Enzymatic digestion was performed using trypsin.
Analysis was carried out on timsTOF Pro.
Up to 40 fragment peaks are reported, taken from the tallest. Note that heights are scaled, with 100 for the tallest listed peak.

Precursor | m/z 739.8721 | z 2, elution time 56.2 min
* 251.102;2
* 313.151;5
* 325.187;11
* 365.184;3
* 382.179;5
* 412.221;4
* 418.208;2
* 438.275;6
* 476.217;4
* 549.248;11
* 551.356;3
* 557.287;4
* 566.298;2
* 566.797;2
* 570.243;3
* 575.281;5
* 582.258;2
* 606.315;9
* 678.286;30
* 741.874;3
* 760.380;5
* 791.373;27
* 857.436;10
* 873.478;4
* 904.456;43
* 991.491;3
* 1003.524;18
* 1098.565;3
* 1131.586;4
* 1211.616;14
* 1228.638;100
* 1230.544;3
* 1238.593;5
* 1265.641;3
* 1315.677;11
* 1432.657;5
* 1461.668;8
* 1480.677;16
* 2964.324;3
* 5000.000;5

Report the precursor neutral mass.
A neutral mass of 1477.730 Da follows from (m/z − 1.00728) × 2.

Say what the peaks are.
418.208 [y3 +ENR], 549.248 [y4 +M], 678.286 [y5 +E], 791.373 [y6 +I], 904.456 [y7 +L], 1003.524 [y8 +V], 1131.586 [y9 +Q], 566.298 [y9(2+)], 1228.638 [y10 +P], 1315.677 [y11 +S], 251.102 [b2 +YS], 476.217 [b4 +PQ], 575.281 [b5 +V], 557.287 [y9-H2O(2+)], 1211.616 [y10-NH3], 606.315 [y10-NH3(2+)], 313.151 [int(SPQ)], 325.187 [int(PQV)], 412.221 [int(SPQV)], 438.275 [int(PQVL)], 551.356 [int(PQVLI)], 566.797 [y9(2+) 13C]

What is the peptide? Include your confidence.
YSPQVLIEMENR
Certainty: 99%

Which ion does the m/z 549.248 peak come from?
The ion observed at m/z 549.248 is y4. It represents the last 4 residues (MENR), charge 1+.